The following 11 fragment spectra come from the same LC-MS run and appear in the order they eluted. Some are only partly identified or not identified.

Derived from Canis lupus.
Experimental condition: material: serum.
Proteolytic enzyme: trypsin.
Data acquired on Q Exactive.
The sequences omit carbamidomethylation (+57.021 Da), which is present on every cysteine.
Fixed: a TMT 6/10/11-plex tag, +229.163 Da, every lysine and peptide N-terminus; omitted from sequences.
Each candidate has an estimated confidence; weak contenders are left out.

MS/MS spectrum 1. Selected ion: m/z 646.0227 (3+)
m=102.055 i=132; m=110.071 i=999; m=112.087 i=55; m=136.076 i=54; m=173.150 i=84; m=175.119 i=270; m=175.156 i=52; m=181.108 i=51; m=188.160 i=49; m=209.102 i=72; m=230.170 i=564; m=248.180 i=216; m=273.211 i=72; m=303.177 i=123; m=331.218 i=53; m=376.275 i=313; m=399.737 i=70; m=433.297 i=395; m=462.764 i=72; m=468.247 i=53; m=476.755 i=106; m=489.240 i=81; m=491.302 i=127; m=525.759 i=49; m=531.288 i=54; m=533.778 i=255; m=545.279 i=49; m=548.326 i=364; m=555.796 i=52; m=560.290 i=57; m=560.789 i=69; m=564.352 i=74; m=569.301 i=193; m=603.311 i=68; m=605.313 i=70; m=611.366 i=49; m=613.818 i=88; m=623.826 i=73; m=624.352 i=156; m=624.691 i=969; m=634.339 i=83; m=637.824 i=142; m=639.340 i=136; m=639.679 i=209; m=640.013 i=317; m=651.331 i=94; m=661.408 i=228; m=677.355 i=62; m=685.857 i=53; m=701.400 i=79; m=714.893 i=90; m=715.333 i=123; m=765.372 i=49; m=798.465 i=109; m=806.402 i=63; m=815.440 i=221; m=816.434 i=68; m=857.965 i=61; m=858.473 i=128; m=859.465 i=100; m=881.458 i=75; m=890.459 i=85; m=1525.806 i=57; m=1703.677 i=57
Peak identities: immonium E = 102.055; immonium H = 110.071; internal AH-CO = 181.108; internal AH = 209.102; intact tag = 230.170; a1+ = 273.211; y1+ = 376.275; y5++ = 399.737; y2+ = 433.297; b7-NH3++ = 468.247; b7++ = 476.755; b8++ = 533.778; y3+ = 548.326; b9-H2O++ = 560.290; b9-H2O++ iso1 = 560.789; b9++ = 569.301; b10++ = 637.824; parent-H2O+++ = 639.679; parent-NH3+++ = 640.013; y4+ = 661.408; b11-NH3++ = 685.857; b5+ = 701.400; y5+ = 798.465; b6+ = 815.440
Plausible peptides: {"AEITGNHNAHLN[+0.9840]GK as its M+1 isotope": 0.90}
Modified residues: deamidation on N12 | Bonds covered: 9 of 13

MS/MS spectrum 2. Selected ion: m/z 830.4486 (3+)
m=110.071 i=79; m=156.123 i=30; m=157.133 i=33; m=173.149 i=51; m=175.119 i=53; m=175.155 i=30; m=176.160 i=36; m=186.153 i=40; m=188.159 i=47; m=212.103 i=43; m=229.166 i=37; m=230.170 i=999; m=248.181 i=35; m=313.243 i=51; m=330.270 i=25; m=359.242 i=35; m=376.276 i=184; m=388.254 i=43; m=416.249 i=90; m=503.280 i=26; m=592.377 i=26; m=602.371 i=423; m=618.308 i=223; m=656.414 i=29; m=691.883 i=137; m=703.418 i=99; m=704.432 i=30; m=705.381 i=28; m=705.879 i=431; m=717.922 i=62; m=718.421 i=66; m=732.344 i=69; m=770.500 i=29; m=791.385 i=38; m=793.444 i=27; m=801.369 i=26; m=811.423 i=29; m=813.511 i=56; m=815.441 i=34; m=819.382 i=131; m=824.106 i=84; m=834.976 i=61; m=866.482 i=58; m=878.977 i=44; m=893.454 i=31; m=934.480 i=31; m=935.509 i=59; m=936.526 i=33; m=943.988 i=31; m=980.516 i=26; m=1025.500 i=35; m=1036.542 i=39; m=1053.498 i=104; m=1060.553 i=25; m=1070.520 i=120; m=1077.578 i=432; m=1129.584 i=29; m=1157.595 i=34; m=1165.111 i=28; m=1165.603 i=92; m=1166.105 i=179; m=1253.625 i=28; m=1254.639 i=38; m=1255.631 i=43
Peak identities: immonium H = 110.071; internal PN = 212.103; intact tag = 230.170; y1+ = 376.276; a1+ = 388.254; b1+ = 416.249; b2+ = 503.280; internal PHK = 592.377; y3+ = 602.371; b3+ = 618.308; y4+ = 703.418; b8++ = 705.879; y8++ = 717.922; y8++ iso1 = 718.421; b4+ = 732.344; a5+ = 791.385; b5-H2O+ = 801.369; b10++ = 811.423; b5+ = 819.382; parent-NH3+++ = 824.106; y10++ = 834.976; y5+ = 866.482; b12-H2O++ = 934.480; y12++ = 935.509; y6+ = 980.516; a7+ = 1025.500; y14++ = 1036.542; b7+ = 1053.498; y7-NH3+ = 1060.553; y7+ = 1077.578
Plausible peptides: {"WSDNSPHKPNYTPEK as its M+2 isotope": 0.99}
Modified residues: only the fixed ones | Bonds covered: 12 of 14

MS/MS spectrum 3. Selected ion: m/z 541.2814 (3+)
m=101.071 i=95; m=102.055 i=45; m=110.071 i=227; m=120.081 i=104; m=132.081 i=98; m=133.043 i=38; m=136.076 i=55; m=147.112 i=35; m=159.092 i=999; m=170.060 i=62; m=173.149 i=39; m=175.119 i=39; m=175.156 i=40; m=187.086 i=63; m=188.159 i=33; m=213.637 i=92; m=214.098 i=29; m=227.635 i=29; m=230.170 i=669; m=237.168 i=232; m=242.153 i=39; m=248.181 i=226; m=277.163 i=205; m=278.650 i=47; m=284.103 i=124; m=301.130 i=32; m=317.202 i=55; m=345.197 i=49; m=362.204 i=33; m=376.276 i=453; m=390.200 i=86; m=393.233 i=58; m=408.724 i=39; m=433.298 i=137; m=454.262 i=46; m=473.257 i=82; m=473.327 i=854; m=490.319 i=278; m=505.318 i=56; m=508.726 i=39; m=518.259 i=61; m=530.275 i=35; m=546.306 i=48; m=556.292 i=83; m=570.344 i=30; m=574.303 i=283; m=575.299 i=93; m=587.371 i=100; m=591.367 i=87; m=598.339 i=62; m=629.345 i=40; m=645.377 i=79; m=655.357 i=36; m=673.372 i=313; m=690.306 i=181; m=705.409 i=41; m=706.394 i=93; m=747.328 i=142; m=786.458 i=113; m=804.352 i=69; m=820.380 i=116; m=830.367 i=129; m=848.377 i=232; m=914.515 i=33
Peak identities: immonium Q = 101.071; immonium C(cam) = 133.043; immonium W = 159.092; intact tag = 230.170; y2++ = 237.168; internal WN = 301.130; a1+ = 362.204; y1+ = 376.276; b1+ = 390.200; y2+ = 473.327; b2+ = 518.259; y3-NH3+ = 570.344; y3+ = 587.371; b4+ = 690.306; b5+ = 747.328; a6+ = 820.380; b6-H2O+ = 830.367; b6+ = 848.377
Plausible peptides: {"CQGDGTWNPK as its M+1 isotope": 0.99}
Modified residues: only the fixed ones | Bonds covered: 8 of 9

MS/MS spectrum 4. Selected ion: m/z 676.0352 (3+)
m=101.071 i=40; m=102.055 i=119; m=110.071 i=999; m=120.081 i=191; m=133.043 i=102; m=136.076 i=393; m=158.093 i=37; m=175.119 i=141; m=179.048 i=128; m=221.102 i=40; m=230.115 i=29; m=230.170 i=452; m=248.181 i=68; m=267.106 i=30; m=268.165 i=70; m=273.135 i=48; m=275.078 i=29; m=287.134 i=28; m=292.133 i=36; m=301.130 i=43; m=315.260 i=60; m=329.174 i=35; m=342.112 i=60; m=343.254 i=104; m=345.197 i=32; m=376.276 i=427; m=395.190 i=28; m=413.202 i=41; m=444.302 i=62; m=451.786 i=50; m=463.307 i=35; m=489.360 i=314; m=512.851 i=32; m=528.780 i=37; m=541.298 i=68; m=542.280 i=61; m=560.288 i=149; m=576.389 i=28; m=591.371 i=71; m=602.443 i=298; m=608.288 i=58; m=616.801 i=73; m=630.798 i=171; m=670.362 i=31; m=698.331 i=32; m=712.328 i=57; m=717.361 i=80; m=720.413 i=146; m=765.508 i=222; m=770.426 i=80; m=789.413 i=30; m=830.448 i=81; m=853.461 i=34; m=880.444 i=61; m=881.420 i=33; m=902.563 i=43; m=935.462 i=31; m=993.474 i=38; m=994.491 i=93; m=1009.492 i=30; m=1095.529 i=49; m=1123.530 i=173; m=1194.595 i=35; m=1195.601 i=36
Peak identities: immonium E = 102.055; immonium H = 110.071; immonium F = 120.081; immonium C(cam) = 133.043; immonium Y = 136.076; intact tag = 230.170; internal HY-CO = 273.135; internal CN = 275.078; internal HY = 301.130; a1+ = 315.260; b1+ = 343.254; y1+ = 376.276; b2+ = 444.302; y5++ = 451.786; y2+ = 489.360; b3+ = 591.371; y3+ = 602.443; b8++ = 630.798; b9++ = 712.328; b4+ = 720.413; y4+ = 765.508; b5+ = 880.444; y5+ = 902.563; b6+ = 994.491; a7+ = 1095.529; b7+ = 1123.530
Plausible peptides: {"ITFECNEHYILK as its M+1 isotope": 0.99}
Modified residues: only the fixed ones | Bonds covered: 11 of 11

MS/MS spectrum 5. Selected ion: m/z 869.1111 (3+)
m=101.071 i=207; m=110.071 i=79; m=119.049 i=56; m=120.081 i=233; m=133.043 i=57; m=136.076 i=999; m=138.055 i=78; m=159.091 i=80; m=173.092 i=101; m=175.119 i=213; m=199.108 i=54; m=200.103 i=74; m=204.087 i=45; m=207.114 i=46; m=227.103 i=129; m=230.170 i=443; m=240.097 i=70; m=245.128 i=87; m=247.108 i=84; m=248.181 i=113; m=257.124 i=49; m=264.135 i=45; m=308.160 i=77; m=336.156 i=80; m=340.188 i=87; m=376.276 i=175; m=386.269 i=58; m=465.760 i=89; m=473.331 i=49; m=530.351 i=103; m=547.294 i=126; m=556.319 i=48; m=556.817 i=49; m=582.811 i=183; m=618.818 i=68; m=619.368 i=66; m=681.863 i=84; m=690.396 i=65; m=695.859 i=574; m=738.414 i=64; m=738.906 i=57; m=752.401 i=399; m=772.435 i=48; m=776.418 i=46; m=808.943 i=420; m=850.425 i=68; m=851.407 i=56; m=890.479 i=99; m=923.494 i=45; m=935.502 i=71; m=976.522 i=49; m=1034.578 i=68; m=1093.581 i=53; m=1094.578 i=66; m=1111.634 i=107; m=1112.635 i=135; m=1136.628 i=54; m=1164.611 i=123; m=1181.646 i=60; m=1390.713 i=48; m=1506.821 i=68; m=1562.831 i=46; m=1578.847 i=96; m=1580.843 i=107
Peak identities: immonium F = 120.081; immonium C(cam) = 133.043; immonium Y = 136.076; intact tag = 230.170; y1+ = 376.276; y4+ = 619.368; y5+ = 690.396; b5+ = 772.435; y6+ = 850.425; b6+ = 935.502; b7+ = 1034.578; b8-NH3+ = 1164.611; b8+ = 1181.646
Plausible peptides: {"VDINTYVFTNNMICAGGEK as its M+1 isotope": 0.75, "VDINTYVFTNN[+0.9840]MICAGGEK": 0.05, "something unlisted": 0.20}
The extra dalton could be deamidation or an isotope peak.

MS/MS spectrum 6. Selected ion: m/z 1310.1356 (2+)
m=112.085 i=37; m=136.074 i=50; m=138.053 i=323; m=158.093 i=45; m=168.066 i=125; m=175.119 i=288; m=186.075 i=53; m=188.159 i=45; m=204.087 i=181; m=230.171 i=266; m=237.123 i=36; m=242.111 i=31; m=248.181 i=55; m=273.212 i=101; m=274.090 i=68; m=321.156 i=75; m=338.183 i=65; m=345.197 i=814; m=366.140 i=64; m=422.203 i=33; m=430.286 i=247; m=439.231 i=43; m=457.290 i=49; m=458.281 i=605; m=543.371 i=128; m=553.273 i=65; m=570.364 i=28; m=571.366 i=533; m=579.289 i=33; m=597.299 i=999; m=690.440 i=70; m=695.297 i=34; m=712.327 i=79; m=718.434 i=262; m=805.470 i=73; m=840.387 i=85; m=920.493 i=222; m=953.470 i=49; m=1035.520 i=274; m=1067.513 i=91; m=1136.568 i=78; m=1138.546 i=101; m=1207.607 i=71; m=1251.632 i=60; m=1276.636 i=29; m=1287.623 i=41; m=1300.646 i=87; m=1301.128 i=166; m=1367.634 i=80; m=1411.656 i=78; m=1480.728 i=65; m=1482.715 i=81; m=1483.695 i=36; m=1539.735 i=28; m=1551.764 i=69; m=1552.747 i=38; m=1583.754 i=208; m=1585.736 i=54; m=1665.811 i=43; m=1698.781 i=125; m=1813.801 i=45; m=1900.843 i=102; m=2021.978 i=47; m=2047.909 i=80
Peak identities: immonium Y = 136.074; y1-NH3+ = 158.093; y1+ = 175.119; intact tag = 230.171; y2-NH3+ = 321.156; y2+ = 338.183; b1+ = 345.197; y3-NH3+ = 422.203; a2+ = 430.286; y3+ = 439.231; b2+ = 458.281; a3+ = 543.371; b3+ = 571.366; y5-H2O+ = 579.289; y5+ = 597.299; a4+ = 690.440; y6-NH3+ = 695.297; y6+ = 712.327; b4+ = 718.434; b5+ = 805.470; y7+ = 840.387; b6+ = 920.493; y8+ = 953.470; b7+ = 1035.520; y9+ = 1067.513; b8+ = 1136.568; y10+ = 1138.546; b9+ = 1207.607; y11+ = 1251.632; parent-NH3++ = 1301.128; b10+ = 1367.634; y12+ = 1411.656; b11+ = 1480.728; y13+ = 1482.715; b12+ = 1551.764; y14+ = 1583.754; b13+ = 1665.811; y15+ = 1698.781; y16+ = 1813.801; y17+ = 1900.843; b16+ = 2021.978; y18+ = 2047.909
Plausible peptides: {"DLLFSDDTACLANLQDGTTYR as its M+1 isotope": 0.99}
Modified residues: only the fixed ones | Bonds covered: 19 of 20

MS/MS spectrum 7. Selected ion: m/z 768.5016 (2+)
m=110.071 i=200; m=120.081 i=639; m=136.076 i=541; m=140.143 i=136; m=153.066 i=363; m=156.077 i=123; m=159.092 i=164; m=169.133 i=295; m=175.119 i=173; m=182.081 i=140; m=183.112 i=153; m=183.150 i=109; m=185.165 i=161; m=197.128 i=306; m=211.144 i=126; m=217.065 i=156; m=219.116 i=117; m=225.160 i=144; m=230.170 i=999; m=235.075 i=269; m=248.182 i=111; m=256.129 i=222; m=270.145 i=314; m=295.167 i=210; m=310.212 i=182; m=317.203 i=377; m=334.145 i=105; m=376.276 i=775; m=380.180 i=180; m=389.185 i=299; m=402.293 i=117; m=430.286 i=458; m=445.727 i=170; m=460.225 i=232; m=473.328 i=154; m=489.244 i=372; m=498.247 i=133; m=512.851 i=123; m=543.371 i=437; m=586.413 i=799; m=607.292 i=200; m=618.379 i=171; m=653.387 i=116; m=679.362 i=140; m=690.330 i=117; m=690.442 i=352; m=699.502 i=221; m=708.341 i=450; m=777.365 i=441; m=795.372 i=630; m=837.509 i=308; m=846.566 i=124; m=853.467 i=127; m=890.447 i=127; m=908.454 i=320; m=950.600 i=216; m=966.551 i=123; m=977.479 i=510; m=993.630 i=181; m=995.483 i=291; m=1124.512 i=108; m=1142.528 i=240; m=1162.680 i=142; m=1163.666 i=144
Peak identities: immonium F = 120.081; intact tag = 230.170; b1+ = 317.203; y1+ = 376.276; a2+ = 402.293; b2+ = 430.286; b3+ = 543.371; y3+ = 586.413; b4+ = 690.442; y4+ = 699.502; b5+ = 837.509; y5+ = 846.566; b6+ = 950.600; y6+ = 993.630
Plausible peptides: {"SIIFFLPLK": 0.99}
Modified residues: only the fixed ones | Bonds covered: 7 of 8

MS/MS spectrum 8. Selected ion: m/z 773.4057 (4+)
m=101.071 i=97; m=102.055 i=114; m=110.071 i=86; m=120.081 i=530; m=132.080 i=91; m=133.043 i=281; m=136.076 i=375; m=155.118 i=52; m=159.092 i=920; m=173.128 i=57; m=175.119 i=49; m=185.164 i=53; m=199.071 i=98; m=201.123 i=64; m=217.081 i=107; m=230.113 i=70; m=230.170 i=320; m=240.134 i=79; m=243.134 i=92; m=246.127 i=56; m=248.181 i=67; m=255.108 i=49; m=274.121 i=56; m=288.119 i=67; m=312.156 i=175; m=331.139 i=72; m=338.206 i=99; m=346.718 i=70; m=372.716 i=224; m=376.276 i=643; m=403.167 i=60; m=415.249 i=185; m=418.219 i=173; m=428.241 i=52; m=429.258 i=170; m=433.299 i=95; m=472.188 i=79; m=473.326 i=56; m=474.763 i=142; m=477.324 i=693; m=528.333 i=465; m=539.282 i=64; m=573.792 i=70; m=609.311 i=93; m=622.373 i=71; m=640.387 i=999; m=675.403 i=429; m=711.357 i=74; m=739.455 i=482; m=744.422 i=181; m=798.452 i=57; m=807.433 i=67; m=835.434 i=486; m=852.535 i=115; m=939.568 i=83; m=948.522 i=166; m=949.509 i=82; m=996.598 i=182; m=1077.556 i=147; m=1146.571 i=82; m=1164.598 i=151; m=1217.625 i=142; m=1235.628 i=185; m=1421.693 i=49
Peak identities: immonium Q = 101.071; immonium E = 102.055; immonium F = 120.081; immonium C(cam) = 133.043; immonium Y = 136.076; immonium W = 159.092; internal SI-CO = 173.128; internal ES-H2O = 199.071; internal SI = 201.123; internal ES = 217.081; intact tag = 230.170; internal LE = 243.134; internal CL-CO = 246.127; internal CL = 274.121; internal ESA = 288.119; internal WGS = 331.139; y1+ = 376.276; internal CLE = 403.167; b2+ = 415.249; y2+ = 477.324; b3+ = 528.333; y3-H2O+ = 622.373; y3+ = 640.387; b4+ = 675.403; y4+ = 739.455; a5+ = 807.433; b5+ = 835.434; y5+ = 852.535; y6+ = 939.568; b6+ = 948.522; y7+ = 996.598; b7+ = 1077.556; b8-H2O+ = 1146.571; b8+ = 1164.598; b9-H2O+ = 1217.625; b9+ = 1235.628; b10+ = 1421.693
Plausible peptides: {"NALFCLESAWGSISEAQGSLVYTK as its M+1 isotope": 0.98}
Modified residues: only the fixed ones | Bonds covered: 16 of 23

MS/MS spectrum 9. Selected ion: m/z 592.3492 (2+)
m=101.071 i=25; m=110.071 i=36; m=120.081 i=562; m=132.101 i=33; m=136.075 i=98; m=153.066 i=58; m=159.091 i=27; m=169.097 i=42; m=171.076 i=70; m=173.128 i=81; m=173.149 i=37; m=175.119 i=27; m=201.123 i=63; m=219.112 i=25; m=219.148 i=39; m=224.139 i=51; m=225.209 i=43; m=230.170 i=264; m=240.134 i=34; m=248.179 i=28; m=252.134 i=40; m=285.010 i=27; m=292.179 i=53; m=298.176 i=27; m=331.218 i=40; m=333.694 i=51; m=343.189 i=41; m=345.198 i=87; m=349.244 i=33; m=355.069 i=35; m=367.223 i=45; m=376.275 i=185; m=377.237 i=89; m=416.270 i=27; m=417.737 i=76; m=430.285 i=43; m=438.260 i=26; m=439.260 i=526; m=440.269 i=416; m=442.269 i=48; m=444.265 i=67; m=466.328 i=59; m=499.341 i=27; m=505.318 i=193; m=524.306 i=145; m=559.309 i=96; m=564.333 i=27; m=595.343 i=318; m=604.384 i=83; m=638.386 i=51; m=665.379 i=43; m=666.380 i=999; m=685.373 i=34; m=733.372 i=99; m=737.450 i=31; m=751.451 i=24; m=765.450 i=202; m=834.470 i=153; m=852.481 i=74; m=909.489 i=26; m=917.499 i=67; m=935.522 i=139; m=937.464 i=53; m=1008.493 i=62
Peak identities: immonium F = 120.081; y1+ = 132.101; internal TV-CO = 173.128; internal TV = 201.123; internal FA = 219.112; intact tag = 230.170; a1+ = 349.244; b1+ = 377.237; b2+ = 524.306; b3+ = 595.343; a4+ = 638.386; b4+ = 666.380; a5+ = 737.450; b5+ = 765.450; b6-H2O+ = 834.470; b6+ = 852.481; b7-H2O+ = 935.522
Plausible peptides: {"FFAAVSTVL": 0.99}
Modified residues: only the fixed ones | Bonds covered: 7 of 8

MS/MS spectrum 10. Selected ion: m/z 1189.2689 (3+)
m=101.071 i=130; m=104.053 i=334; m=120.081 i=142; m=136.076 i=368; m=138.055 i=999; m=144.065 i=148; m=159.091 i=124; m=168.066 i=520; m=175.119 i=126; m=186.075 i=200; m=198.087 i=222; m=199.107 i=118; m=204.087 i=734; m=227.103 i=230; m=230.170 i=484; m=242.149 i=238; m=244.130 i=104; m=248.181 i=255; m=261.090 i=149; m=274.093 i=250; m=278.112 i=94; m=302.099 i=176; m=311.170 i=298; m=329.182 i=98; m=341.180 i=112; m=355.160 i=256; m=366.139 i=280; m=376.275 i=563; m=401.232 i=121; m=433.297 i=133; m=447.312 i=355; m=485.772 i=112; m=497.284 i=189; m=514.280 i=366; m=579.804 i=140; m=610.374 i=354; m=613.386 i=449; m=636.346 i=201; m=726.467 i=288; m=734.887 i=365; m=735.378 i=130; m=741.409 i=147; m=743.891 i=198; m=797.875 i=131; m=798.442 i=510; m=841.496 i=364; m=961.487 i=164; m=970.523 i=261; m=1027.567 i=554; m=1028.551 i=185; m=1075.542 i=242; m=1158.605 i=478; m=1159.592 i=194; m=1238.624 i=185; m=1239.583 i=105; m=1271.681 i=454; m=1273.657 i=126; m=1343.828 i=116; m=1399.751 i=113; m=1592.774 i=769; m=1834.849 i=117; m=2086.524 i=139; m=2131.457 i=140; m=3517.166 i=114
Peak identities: immonium Q = 101.071; immonium M = 104.053; immonium Y = 136.076; internal PE-CO = 199.107; internal PE = 227.103; intact tag = 230.170; internal LQ = 242.149; internal ME = 261.090; internal YN = 278.112; internal DEG = 302.099; internal LQS-H2O = 311.170; internal LQS = 329.182; internal PEQ = 355.160; y1+ = 376.275; b2+ = 401.232; y2+ = 447.312; b3-NH3+ = 497.284; y3+ = 610.374; b4+ = 613.386; b5+ = 726.467; y4+ = 741.409; y5+ = 798.442; b6+ = 841.496; y6+ = 961.487; b7+ = 970.523; b8+ = 1027.567; y7+ = 1075.542; b9+ = 1158.605; y8+ = 1238.624; b10+ = 1271.681; b11+ = 1399.751; y11+ = 1592.774
Plausible peptides: {"GNIVLDEGMLQSLMELPEQYNYGMYAK as its M+1 isotope": 0.99}
Modified residues: only the fixed ones | Bonds covered: 18 of 26

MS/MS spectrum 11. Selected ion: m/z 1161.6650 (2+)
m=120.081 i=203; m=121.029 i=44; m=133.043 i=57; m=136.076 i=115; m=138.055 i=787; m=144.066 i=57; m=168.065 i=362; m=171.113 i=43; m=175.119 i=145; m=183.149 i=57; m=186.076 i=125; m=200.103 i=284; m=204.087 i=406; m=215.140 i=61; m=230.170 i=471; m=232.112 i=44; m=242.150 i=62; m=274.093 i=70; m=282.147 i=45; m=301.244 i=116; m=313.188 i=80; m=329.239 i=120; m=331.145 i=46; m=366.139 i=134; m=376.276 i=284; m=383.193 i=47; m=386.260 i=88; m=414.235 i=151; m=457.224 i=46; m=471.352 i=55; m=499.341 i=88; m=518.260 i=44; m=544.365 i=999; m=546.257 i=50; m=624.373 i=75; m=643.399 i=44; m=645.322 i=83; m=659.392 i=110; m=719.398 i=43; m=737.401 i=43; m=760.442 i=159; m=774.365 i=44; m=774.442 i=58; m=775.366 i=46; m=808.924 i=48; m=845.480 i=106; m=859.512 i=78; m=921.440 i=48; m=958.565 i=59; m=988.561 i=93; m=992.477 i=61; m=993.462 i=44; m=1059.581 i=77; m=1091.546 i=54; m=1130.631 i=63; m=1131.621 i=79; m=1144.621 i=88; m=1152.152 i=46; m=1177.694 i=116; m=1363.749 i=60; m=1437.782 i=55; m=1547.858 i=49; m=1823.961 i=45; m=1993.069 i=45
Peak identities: immonium F = 120.081; y1+ = 175.119; intact tag = 230.170; a1+ = 301.244; b1+ = 329.239; b2+ = 386.260; a3+ = 471.352; b3+ = 499.341; b5+ = 643.399; y7+ = 737.401; b6+ = 774.442; b7+ = 845.480; b8+ = 958.565; b10+ = 1144.621; parent-H2O++ = 1152.152; y11+ = 1177.694; y13+ = 1363.749; y15+ = 1547.858; y20+ = 1993.069
Plausible peptides: {"VGLSGMAIADITLLSGFSALR as its M+1 isotope": 0.99}
Modified residues: only the fixed ones | Bonds covered: 10 of 20